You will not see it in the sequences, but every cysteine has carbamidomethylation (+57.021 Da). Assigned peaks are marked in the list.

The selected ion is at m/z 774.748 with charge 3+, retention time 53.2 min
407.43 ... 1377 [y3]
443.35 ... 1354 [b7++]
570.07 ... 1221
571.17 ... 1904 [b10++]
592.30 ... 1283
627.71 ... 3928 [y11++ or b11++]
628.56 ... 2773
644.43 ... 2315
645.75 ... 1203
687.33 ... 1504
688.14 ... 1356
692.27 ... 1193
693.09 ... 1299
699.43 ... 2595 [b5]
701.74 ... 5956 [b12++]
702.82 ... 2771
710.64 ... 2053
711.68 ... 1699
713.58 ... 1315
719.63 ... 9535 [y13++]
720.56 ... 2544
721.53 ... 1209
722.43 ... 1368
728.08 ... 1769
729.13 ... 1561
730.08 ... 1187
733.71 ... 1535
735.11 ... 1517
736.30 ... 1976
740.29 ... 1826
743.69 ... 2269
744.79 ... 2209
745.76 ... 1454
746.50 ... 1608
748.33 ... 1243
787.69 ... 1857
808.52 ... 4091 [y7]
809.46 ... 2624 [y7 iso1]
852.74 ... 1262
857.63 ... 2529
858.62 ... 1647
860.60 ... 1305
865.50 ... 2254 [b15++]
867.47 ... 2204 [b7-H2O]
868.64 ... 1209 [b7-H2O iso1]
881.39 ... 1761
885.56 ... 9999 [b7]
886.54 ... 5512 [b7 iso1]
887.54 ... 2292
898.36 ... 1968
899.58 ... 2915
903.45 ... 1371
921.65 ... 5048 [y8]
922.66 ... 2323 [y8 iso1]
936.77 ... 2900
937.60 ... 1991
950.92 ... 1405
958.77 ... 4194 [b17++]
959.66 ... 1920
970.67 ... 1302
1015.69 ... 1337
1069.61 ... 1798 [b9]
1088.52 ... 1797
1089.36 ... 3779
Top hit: IYRHESVPSANFLSKADLFK
Est. probability: 0.99
Modifications: none | Elemental formula: C107H164N28O30 | Theoretical neutral mass: 2321.2168 Da | Share of listed intensity explained: 45% | Backbone bonds with an ion: 8 of 19 | Precursor neutral mass: 2321.222 Da | Residues the ladder does not order: I1-E5, S6-V7, P8-S9, N11-F12, S14-K15, A16-D17, L18-K20

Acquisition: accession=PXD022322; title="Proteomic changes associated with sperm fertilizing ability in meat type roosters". The origin of the sample is Gallus gallus. Experimental condition: material: spermatozoa. Cleaved with trypsin. The experiment used LTQ Orbitrap Velos as its mass spectrometer. Fragment m/z values are accurate only to about 0.5.